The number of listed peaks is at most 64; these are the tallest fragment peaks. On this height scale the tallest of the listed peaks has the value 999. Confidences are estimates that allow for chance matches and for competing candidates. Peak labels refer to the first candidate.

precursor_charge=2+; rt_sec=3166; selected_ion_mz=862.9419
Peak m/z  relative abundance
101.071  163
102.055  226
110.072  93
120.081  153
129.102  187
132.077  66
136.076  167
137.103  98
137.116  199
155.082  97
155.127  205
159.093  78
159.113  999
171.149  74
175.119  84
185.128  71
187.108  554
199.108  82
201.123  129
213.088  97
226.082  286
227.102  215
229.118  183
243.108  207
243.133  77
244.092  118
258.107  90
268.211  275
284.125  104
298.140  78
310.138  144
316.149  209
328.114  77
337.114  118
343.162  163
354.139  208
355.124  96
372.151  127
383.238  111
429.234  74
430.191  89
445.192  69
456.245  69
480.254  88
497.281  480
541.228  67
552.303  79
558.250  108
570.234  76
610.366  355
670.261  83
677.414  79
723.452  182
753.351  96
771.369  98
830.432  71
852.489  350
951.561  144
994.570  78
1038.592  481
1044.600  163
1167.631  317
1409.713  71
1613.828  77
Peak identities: 155.127 (y_1 +K(+8)), 268.211 (y_2 +L), 383.238 (y_3 +D), 497.281 (y_4 +N), 610.366 (y_5 +I), 723.452 (y_6 +I), 852.489 (y_7 +E), 951.561 (y_8 +V), 1038.592 (y_9 +S), 1167.631 (y_10 +E), 187.108 (b_2 +SV), 316.149 (b_3 +E), 430.191 (b_4 +N), 558.250 (b_5 +Q), 137.116 (y_1-H2O), 480.254 (y_4-NH3), 298.140 (b_3-H2O), 541.228 (b_5-NH3), 670.261 (b_6-NH3), 159.113 (a_2), 201.123 (int(VE-CO)), 226.082 (int(EN-H2O)), 229.118 (int(VE)), 243.108 (int(NQ)), 243.133 (int(EI)), 244.092 (int(EN)), 258.107 (int(QE)), 343.162 (int(VEN)), 354.139 (int(ENQ-H2O)), 372.151 (int(ENQ)), 429.234 (int(SVEI)), 445.192 (int(ESVE)), 456.245 (int(IIND)), 101.071 (imm. Q), 102.055 (imm. E)
Candidate: SVENQESVEIINDLK(+8) (prob. 0.99)
Modifications: a heavy SILAC label on K15; Molecular formula: C66[13C]6H121N17[15N]2O29; Monoisotopic mass: 1723.8720 Da; Error: -1.6 ppm; Backbone bonds with an ion: 13 of 14; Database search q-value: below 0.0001; Taxon: Homo sapiens

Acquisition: The sample analysed here came from Homo sapiens. Recorded for this sample: strain: HEK293T; material: nuclear extract pull-down; extract: mononucleosome pull-down, in-gel digest; bait: H2AK119ub1 mononucleosome and unmodified H2A mononucleosome mixed. Proteins were digested with trypsin. The mass spectrometer used was Q Exactive, with HCD as the fragmentation method.